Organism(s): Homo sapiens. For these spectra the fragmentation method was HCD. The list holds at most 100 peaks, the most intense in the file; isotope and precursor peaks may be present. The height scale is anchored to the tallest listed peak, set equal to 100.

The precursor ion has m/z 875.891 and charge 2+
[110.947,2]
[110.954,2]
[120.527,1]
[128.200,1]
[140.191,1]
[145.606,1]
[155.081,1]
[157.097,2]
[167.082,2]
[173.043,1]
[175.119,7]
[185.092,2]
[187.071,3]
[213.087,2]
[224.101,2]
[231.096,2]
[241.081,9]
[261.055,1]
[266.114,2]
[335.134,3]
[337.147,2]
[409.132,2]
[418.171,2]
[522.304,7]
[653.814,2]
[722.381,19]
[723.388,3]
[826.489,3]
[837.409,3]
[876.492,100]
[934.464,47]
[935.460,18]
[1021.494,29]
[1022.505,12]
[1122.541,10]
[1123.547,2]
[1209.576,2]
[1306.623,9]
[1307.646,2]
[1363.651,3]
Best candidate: EEEGPSTSPDAESLFR
Conf.: confident
Calculated mass: 1749.7693 Da; Matched intensity: 60%; Species: Homo sapiens; Observed mass: 1749.767 Da; Residues the ladder does not order: A11-E12, S13-F15
Fragment assignments: {"934.464": "y8", "1021.494": "y9", "722.381": "y6", "935.460": "y8 isotope", "1022.505": "y9 isotope", "1122.541": "y10", "241.081": "b2-H2O", "1306.623": "y12", "175.119": "y1", "522.304": "y4", "1363.651": "y13", "723.388": "y6 isotope", "837.409": "y7", "187.071": "internal-EG", "1123.547": "y10 isotope", "1209.576": "y11", "653.814": "y12^2+", "157.097": "internal-PS-CO", "213.087": "internal-PD", "185.092": "internal-PS", "167.082": "internal-PS-H2O", "231.096": "a2", "155.081": "internal-GP"}